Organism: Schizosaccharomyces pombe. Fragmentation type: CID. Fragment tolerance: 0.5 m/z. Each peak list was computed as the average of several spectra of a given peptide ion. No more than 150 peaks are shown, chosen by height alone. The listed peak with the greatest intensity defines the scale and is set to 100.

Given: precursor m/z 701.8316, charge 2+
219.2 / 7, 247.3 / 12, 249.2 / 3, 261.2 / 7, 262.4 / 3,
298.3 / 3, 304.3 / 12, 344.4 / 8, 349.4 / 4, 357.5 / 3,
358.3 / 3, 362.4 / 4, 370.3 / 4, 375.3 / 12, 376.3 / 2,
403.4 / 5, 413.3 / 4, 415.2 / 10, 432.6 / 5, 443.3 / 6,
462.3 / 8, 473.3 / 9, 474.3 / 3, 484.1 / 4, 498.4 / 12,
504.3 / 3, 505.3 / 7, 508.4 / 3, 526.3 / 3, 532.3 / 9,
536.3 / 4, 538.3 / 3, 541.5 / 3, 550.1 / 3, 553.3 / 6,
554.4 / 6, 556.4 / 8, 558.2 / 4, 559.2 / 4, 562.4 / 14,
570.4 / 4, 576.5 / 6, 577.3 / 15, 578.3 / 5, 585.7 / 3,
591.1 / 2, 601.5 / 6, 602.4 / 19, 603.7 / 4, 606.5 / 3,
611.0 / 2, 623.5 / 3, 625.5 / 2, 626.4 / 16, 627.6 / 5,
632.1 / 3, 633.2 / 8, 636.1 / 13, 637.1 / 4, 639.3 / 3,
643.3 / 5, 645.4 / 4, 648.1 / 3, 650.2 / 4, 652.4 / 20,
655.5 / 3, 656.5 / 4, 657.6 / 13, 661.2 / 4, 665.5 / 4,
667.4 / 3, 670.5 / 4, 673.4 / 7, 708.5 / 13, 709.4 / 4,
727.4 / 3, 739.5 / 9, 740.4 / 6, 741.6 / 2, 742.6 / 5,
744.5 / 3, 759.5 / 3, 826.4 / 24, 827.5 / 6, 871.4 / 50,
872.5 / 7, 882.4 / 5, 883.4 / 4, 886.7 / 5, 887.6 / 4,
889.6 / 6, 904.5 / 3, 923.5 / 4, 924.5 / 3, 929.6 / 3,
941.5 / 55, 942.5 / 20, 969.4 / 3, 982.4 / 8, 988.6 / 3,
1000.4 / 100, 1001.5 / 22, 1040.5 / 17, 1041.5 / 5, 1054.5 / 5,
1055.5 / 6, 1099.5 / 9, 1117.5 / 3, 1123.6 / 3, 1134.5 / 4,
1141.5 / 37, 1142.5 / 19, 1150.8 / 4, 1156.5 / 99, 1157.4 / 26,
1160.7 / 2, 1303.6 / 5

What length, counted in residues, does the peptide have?
Peptide length = 12 residues.

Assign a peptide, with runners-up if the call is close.
VFGVEYMDLSDK
Probability correct: 99%

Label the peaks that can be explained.
219.2: a2, 247.3: b2, 304.3: b3, 375.3: a4, 403.4: b4, 462.3: y4, 504.3: a5, 532.3: b5, 577.3: y5, 578.3: y5 13C, 652.4: y11^2, 667.4: a6, 708.5: y6, 709.4: y6 13C, 826.4: b7, 827.5: b7 13C, 871.4: y7, 872.5: y7 13C, 923.5: b8-H2O, 924.5: b8-H2O 13C, 941.5: b8, 942.5: b8 13C, 982.4: y8-H2O, 1000.4: y8, 1001.5: y8 13C, 1054.5: b9, 1099.5: y9, 1123.6: b10-H2O, 1141.5: b10, 1142.5: b10 13C, 1156.5: y10, 1157.4: y10 13C, 1303.6: y11